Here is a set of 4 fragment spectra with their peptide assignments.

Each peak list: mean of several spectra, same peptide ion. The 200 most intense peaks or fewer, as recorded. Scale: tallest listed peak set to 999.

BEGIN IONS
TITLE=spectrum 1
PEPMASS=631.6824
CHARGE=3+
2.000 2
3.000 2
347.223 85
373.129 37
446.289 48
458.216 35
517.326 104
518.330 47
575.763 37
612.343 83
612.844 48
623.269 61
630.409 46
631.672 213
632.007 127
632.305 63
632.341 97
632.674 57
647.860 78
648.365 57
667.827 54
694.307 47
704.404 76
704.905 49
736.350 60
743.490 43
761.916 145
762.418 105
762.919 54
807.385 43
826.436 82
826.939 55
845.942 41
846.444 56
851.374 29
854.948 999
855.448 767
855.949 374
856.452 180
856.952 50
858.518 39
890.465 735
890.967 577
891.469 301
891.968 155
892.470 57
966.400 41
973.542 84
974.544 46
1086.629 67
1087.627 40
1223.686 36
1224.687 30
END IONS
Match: LAGEDIAHLDDLIAVLSK
Confidence: 99%
Residues whose order the peaks leave open: L16-K18
Fragment assignments:
- y3, 347.223
- y4, 446.289
- y5, 517.326
- y7, 743.490
- y8, 858.518
- y9, 973.542
- y10, 1086.629
- y11, 1223.686
- y11^2+, 612.343
- y12^2+, 647.860
- y13^2+, 704.404
- y14^2+, 761.916
- y15^2+, 826.436
- y16^2+, 854.948
- y17^2+, 890.465
- b8, 807.385
- b11^2+, 575.763
- y16-H2O^2+, 845.942
- precursor^3+, 631.672
- int. AGED, 373.129
- y5 iso1, 518.330
- y11^2+ iso1, 612.844
- precursor^3+ iso1, 632.007
- precursor^3+ iso2, 632.341
- precursor^3+ iso3, 632.674
- y12^2+ iso1, 648.365
- y13^2+ iso1, 704.905
- y14^2+ iso1, 762.418
- y14^2+ iso2, 762.919
- y15^2+ iso1, 826.939
- y16-H2O^2+ iso1, 846.444
- y16^2+ iso1, 855.448
- y16^2+ iso2, 855.949
- y16^2+ iso3, 856.452
- y17^2+ iso1, 890.967
- y17^2+ iso2, 891.469
- y17^2+ iso3, 891.968
- y9 iso1, 974.544
- y10 iso1, 1087.627
- y11 iso1, 1224.687

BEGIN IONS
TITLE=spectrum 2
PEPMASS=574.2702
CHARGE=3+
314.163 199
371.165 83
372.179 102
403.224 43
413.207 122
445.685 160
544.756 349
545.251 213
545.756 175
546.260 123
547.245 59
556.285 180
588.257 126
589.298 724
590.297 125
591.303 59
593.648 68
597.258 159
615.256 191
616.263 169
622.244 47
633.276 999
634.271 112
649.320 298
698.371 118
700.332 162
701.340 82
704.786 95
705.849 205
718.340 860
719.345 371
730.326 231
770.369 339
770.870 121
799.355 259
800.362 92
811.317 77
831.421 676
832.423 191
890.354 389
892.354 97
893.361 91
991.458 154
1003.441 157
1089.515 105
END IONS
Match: KDGASSSPC(+57.02)LEWLDR
Confidence: 99%
Residues whose order the peaks leave open: K1-A4, L13-R15
Fragment assignments:
- y3, 403.224
- y4, 589.298
- y5, 718.340
- y6, 831.421
- y7, 991.458
- y8^2+, 544.756
- b4, 372.179
- b7, 633.276
- b8, 730.326
- b9, 890.354
- b9^2+, 445.685
- b10, 1003.441
- y5-H2O, 700.332
- b7-H2O, 615.256
- int. PC(+57.02)L, 371.165
- y8^2+ iso1, 545.251
- y8^2+ iso2, 545.756
- y8^2+ iso3, 546.260
- y4 iso1, 590.297
- y4 iso2, 591.303
- b7 iso1, 634.271
- y5-H2O iso1, 701.340
- y5 iso1, 719.345
- y6 iso1, 832.423

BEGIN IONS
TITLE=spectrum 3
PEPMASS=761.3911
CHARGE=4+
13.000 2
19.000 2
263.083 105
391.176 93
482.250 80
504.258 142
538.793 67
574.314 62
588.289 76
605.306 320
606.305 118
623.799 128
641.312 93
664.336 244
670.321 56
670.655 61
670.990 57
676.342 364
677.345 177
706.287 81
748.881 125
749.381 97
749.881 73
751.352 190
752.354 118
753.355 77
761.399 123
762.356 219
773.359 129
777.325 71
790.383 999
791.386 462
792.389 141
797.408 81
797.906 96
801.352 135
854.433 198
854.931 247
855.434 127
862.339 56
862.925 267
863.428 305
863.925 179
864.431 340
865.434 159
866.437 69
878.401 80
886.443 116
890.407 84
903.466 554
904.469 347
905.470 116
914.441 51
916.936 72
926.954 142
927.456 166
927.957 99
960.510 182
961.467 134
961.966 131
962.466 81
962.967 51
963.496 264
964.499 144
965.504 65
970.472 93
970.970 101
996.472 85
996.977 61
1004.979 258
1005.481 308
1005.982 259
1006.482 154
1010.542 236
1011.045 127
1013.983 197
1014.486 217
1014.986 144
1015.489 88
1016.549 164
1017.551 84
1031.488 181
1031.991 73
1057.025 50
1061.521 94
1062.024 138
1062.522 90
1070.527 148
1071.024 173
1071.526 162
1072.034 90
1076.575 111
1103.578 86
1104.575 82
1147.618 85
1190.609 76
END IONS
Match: KIC(+57.02)WYLVLAPHDPMQSSLLNATLEDK
Confidence: 99%
Residues whose order the peaks leave open: K1-W4, P10-D12, E24-K26
Fragment assignments:
- y3, 391.176
- y4, 504.258
- y5, 605.306
- y6, 676.342
- y7, 790.383
- y8, 903.466
- y9, 1016.549
- y10, 1103.578
- y11, 1190.609
- b4, 588.289
- b5, 751.352
- b6, 864.431
- b7, 963.496
- b7^2+, 482.250
- b8, 1076.575
- b8^2+, 538.793
- b9, 1147.618
- b9^2+, 574.314
- b12^2+, 748.881
- b13^2+, 797.408
- b14^2+, 862.925
- b15^2+, 926.954
- b16^2+, 970.472
- b17^2+, 1013.983
- b18^2+, 1070.527
- y7-NH3, 773.359
- y8-NH3, 886.443
- b16-H2O^2+, 961.467
- b17-H2O^2+, 1004.979
- b18-H2O^2+, 1061.521
- int. PHDPMQ, 706.287
- y5 iso1, 606.305
- y6 iso1, 677.345
- b12^2+ iso1, 749.381
- b12^2+ iso2, 749.881
- b5 iso1, 752.354
- b5 iso2, 753.355
- y7 iso1, 791.386
- y7 iso2, 792.389
- b13^2+ iso1, 797.906
- b14^2+ iso1, 863.428
- b14^2+ iso2, 863.925
- b6 iso1, 865.434
- b6 iso2, 866.437
- y8 iso1, 904.469
- y8 iso2, 905.470
- b15^2+ iso1, 927.456
- b15^2+ iso2, 927.957
- b16-H2O^2+ iso1, 961.966
- b16-H2O^2+ iso2, 962.466
- b16-H2O^2+ iso3, 962.967
- b7 iso1, 964.499
- b7 iso2, 965.504
- b16^2+ iso1, 970.970
- b17-H2O^2+ iso1, 1005.481
- b17-H2O^2+ iso2, 1005.982
- b17-H2O^2+ iso3, 1006.482
- b17^2+ iso1, 1014.486
- b17^2+ iso2, 1014.986
- b17^2+ iso3, 1015.489
- y9 iso1, 1017.551
- b18-H2O^2+ iso1, 1062.024
- b18-H2O^2+ iso2, 1062.522
- b18^2+ iso1, 1071.024
- b18^2+ iso2, 1071.526
- b18^2+ iso3, 1072.034
- y10 iso1, 1104.575

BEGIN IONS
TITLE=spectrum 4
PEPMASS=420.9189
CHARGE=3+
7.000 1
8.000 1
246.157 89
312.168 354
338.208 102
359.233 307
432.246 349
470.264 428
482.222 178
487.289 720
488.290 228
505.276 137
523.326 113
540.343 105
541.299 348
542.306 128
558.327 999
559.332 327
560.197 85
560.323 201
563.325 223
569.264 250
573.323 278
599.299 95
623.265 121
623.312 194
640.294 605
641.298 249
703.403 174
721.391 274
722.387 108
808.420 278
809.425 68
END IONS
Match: KKPVSYAQLAR
Confidence: 99%
Residues whose order the peaks leave open: K1-V4, A10-R11
Fragment assignments:
- y2, 246.157
- y3, 359.233
- y4, 487.289
- y5, 558.327
- y6, 721.391
- y7, 808.420
- b5, 540.343
- b6, 703.403
- y4-NH3, 470.264
- y5-NH3, 541.299
- y4 iso1, 488.290
- y5-NH3 iso1, 542.306
- y5 iso1, 559.332
- y6 iso1, 722.387
- y7 iso1, 809.425

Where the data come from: Taxonomy: Zea mays. MS2 fragmentation method: CID.